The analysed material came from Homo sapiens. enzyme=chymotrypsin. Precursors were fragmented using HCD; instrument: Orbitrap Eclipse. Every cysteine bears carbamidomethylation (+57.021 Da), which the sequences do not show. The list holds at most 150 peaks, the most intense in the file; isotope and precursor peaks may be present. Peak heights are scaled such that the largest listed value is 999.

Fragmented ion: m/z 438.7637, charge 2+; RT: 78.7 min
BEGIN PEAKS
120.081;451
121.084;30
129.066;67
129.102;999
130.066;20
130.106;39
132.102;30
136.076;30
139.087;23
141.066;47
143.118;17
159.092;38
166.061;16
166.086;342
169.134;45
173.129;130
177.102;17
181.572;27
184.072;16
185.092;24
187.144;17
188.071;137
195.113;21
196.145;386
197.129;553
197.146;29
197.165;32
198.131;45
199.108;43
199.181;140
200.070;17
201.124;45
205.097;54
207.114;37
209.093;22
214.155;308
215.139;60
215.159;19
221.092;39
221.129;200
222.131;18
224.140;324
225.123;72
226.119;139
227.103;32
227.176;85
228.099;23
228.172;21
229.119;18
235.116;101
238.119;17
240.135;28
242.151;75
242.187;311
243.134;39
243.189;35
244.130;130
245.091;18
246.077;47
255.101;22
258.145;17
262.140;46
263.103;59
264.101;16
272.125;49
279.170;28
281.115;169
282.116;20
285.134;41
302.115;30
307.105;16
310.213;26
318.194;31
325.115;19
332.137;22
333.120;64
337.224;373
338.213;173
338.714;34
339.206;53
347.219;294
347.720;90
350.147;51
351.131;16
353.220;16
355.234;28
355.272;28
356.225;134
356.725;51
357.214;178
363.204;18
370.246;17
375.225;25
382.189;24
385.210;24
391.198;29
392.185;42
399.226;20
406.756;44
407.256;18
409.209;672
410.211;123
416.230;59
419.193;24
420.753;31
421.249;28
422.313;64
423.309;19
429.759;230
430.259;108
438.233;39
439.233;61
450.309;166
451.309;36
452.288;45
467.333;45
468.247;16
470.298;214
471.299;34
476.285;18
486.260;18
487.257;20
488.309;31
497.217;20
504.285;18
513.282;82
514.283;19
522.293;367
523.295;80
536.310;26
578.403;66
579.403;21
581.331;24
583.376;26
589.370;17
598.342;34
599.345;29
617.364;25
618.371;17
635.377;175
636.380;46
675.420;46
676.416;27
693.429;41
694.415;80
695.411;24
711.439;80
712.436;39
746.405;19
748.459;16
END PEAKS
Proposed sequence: QLLLKDF
Probability: 99%
Molecular formula: C42H69N9O11
Matched intensity: 53%
Bonds covered: 6 of 6
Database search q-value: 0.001
Precursor neutral mass: 875.513 Da
Order taken from the database: none
Ion assignments: 409.209 y3, 120.081 Imm-F, 337.224 b3-H2O, 522.293 y4, 166.086 y1, 224.140 b2-H2O, 242.187 internal LK, 214.155 a2, 347.219 b6-H2O^2, 429.759 precursor-H2O^2, 470.298 internal LLKD, 357.214 internal LKD, 635.377 y5, 281.115 y2, 450.309 b4-H2O, 199.181 internal LL-CO, 356.225 b6^2, 244.130 internal KD, 410.211 y3 13C, 430.259 precursor-H2O^2 13C, 347.720 b6-H2O^2 13C, 227.176 internal LL, 694.415 b6-NH3, 523.295 y4 13C, 711.439 b6, 242.151 b2, 225.123 b2-NH3, 578.403 b5-H2O, 263.103 y2-H2O, 356.725 b6^2 13C, 636.380 y5 13C, 392.185 y3-NH3, 693.429 b6-H2O, 712.436 b6 13C, 451.309 b4-H2O 13C, 243.189 internal LK 13C, 471.299 internal LLKD 13C, 318.194 y5^2, 121.084 Imm-F 13C, 391.198 y3-H2O, 355.272 internal LLK, 355.234 b3, 617.364 y5-H2O, 579.403 b5-H2O 13C, 282.116 y2 13C, 215.159 a2 13C, 504.285 y4-H2O, 618.371 y5-H2O 13C, 748.459 y6